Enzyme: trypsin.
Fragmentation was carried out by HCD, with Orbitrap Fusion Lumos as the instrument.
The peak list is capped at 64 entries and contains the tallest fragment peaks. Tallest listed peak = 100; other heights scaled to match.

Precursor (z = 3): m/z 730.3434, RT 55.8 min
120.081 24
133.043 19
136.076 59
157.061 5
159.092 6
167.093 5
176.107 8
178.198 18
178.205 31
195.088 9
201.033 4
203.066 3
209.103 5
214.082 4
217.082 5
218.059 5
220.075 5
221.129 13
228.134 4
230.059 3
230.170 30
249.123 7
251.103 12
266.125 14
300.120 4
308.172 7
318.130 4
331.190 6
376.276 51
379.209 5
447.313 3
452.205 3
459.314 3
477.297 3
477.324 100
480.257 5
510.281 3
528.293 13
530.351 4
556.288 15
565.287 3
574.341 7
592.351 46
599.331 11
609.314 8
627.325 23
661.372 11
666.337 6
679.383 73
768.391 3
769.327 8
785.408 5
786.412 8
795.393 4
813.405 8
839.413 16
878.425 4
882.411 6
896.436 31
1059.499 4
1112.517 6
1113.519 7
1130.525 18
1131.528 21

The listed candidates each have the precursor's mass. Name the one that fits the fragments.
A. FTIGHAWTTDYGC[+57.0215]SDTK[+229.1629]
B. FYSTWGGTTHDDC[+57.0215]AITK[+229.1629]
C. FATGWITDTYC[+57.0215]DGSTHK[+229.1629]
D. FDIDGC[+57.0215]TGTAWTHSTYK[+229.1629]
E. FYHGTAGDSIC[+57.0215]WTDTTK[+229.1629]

FTIGHAWTTDYGC[+57.0215]SDTK[+229.1629], choice A. Matched b and y ions: 12 for A, 3 for B, 1 for C, 1 for D and 3 for E.

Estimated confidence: high, 99%
Assigned peaks: y2 at 477.324, y4 at 679.383, Y immonium at 136.076, y1 at 376.276, y3 at 592.351, y6 at 896.436, intact tag at 230.170, F immonium at 120.081, b6 at 627.325, b10 isotope at 1131.528, C(cam) immonium at 133.043, b10 at 1130.525, y5 at 839.413, b5 at 556.288, internal-GHA at 266.125, a5 at 528.293, a2 at 221.129, y4-H2O at 661.372, a6 at 599.331, internal-GH at 195.088, b6-H2O at 609.314, b7 at 813.405, b10-H2O isotope at 1113.519, y3-H2O at 574.341, internal-IGH at 308.172, b2 at 249.123, W immonium at 159.092, b10-H2O at 1112.517, y4-H2O^2 at 331.190, internal-GH-CO at 167.093, a7 at 785.408, internal-IGHA at 379.209, internal-TD at 217.082, internal-HA at 209.103, internal-GC[+57.0215] at 218.059, y6-H2O at 878.425, internal-TTD at 318.130, internal-TTD-H2O at 300.120, b7-H2O at 795.393, y7 at 1059.499, y2-H2O at 459.314, internal-SD at 203.066, internal-GHAW at 452.205